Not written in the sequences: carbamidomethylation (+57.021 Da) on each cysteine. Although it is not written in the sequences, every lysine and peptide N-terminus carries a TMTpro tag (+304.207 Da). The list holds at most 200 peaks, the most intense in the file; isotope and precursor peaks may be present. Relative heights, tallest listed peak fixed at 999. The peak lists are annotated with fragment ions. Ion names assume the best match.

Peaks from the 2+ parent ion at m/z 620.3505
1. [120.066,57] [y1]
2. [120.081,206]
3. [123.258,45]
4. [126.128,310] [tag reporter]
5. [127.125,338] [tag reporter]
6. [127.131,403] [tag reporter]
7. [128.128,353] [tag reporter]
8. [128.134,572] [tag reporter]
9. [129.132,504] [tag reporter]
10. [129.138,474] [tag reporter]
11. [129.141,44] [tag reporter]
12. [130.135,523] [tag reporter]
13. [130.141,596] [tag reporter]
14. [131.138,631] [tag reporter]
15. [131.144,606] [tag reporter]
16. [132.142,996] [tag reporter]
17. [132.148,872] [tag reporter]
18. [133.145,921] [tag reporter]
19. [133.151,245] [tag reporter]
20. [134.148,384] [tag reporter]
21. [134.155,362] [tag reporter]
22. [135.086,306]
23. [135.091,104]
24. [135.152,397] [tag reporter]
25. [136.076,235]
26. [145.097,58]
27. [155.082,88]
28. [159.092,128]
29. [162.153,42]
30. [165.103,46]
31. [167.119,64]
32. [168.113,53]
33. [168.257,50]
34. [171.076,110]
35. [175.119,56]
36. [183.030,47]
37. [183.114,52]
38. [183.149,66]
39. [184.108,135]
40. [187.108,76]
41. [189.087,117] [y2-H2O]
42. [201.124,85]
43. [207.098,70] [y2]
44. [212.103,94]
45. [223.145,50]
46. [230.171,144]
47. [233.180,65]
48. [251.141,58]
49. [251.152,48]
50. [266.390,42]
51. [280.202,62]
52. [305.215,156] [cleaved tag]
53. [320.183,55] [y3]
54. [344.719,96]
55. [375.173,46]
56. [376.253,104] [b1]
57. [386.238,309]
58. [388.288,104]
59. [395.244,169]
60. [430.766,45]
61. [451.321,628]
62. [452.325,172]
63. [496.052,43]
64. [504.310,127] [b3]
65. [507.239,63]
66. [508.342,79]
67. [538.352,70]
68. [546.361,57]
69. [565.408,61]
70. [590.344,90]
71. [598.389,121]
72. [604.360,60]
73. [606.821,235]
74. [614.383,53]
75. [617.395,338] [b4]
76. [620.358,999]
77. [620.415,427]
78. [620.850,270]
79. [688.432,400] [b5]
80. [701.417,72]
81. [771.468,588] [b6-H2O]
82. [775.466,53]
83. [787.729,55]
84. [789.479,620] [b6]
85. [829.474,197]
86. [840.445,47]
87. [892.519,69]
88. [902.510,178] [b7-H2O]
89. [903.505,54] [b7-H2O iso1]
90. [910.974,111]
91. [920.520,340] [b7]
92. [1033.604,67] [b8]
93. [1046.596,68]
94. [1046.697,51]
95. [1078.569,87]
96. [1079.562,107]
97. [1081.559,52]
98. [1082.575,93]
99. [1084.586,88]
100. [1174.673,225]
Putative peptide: AAGLATMIST - 99%
Calculated monoisotopic mass: 1238.6865 Da
Matched intensity: 61%
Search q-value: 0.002
Protein match: Splicing factor 3B subunit 1 (Sf3b1, Q99NB9)
Order not shown by the fragments: A2-G3

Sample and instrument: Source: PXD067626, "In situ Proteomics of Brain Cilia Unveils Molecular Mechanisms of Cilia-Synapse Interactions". The analysed material came from Mus musculus. Recorded for this sample: extract: streptavidin-enriched biotinylated proteins; fraction: fraction 7. Digest: trypsin. Method used for fragmentation: HCD.